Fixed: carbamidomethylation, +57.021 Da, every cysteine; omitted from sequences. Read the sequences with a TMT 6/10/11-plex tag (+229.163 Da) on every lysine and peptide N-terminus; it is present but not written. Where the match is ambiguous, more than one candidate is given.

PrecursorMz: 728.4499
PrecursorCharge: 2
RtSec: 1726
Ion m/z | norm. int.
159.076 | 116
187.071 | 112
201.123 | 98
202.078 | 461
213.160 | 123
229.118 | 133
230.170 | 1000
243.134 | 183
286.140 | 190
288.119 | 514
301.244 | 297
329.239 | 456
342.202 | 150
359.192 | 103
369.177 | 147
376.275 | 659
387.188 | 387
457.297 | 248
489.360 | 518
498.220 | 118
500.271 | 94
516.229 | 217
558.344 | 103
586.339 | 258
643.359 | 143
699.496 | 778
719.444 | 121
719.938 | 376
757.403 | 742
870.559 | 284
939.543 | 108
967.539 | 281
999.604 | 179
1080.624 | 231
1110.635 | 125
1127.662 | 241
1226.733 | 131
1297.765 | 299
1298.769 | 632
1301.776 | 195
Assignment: VQEGNPILK - almost certain, 99%
Mods: only the fixed ones
Calculated mass: 1454.8863 Da
Backbone bonds with an ion: 7 of 8
Measured neutral mass: 1454.885 Da
Stretches of unproven order: P6-I7
Ion assignments: int(EG-CO) (159.076) | int(EG) (187.071) | tag ion (230.170) | a1+ (301.244) | b1+ (329.239) | y1+ (376.275) | b2+ (457.297) | y2+ (489.360) | a3+ (558.344) | b3+ (586.339) | b4+ (643.359) | y4+ (699.496) | precursor-H2O++ (719.444) | precursor-NH3++ (719.938) | b5+ (757.403) | y6+ (870.559) | a7+ (939.543) | b7+ (967.539) | y7+ (999.604) | b8+ (1080.624) | y8-NH3+ (1110.635) | y8+ (1127.662)

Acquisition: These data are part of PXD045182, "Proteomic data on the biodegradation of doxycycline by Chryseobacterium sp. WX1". The material is from Chryseobacterium sp. P567. Cells lysed in 8 M urea/1% SDS with sonication, BCA quantified, reduced, alkylated, digested; peptides TMT-labelled, pooled, fractionated by high-pH C18 UPLC; fractions analysed on Orbitrap Exploris 480. Sample details: strain: WX1; material: cells; time: 24 h; medium: doxycycline degradation medium. Cleaved with trypsin. Measured on Orbitrap Exploris 480 (HCD).